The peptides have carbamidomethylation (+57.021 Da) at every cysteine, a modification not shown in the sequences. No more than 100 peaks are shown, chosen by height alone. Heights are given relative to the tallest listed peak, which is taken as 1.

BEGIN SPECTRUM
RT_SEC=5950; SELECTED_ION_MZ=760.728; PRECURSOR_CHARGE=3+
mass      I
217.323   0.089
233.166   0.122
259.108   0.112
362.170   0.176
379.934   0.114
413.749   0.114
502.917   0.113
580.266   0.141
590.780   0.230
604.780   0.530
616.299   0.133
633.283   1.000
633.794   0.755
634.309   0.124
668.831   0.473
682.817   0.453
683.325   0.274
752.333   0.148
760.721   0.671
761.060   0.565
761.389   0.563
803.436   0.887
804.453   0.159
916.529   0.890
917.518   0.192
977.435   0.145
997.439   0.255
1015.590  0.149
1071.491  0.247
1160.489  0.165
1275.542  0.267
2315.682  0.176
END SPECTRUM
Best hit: [-17.0265]-QFEEPRPGFHGVLGINSVTGR
Probability: 90%
Alternative assignments: -
Molecular formula: C102H154N30O30
Explained intensity: 63%
Bonds covered: 6 of 20
Source protein: Anoctamin-10 (Ano10, Q8BH79)
Fragment assignments: b2 at 259.108, b10 2+ at 604.780, y6-NH3 at 616.299, b11 2+ at 633.283, b12 2+ at 682.817, b12 2+ isotope at 683.325, b6-H2O at 752.333, precursor 3+ at 760.721, precursor 3+ isotope at 761.060, precursor 3+ 2nd isotope at 761.389, y8 at 803.436, y9 at 916.529, y10 at 1015.590, b9 at 1071.491

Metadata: The specimen is from Mus musculus. Experimental condition: strain: EL4; tumor type: T cell lymphoma; extract: membrane-enriched fraction. Digestion was done with trypsin. Precursors were fragmented using HCD; instrument: Q Exactive.